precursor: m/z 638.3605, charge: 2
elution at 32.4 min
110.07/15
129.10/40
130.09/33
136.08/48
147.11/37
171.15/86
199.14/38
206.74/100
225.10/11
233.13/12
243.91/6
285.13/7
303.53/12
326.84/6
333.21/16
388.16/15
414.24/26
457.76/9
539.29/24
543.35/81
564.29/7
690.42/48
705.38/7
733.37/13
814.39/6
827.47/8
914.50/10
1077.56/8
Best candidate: VVYSHFPISVK (99%)
Modifications: none; Molecular formula: C62H94N14O15; Precursor mass error: +3.2 ppm; Matched intensity: 79%; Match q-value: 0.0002; Protein match: Large ribosomal subunit protein uL6 (rpl6, Q8U015); Organism: Pyrococcus furiosus; Measured neutral mass: 1274.706 Da; Residues whose order the peaks leave open: P7-I8, S9-V10
Peaks accounted for: 147.11 y(1)+, 333.21 y(3)+, 543.35 y(5)+, 690.42 y(6)+, 827.47 y(7)+, 414.24 y(7)++, 914.50 y(8)+, 457.76 y(8)++, 1077.56 y(9)+, 539.29 y(9)++, 199.14 b(2)+, 733.37 b(6)+, 129.10 y(1)-H2O+, 130.09 y(1)-NH3+, 171.15 a(2)+, 705.38 a(6)+, 225.10 int. SH, 285.13 int. HF, 388.16 int. YSH, 110.07 imm H, 136.08 imm Y

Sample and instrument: In terms of species, the sample is from Pyrococcus furiosus. Sample conditions: strain: HisOnly; material: His-tag affinity eluate from cell lysate; genotype: plasmid expressing 6xHis-tag only; treatment: pulldown bait: His-tag only (control); time: 12 hours growth; medium: half-strength SME with yeast extract, peptone, pyruvate; setting: 95 °C, anaerobic. The proteins were cleaved with trypsin. Run on Q Exactive HF.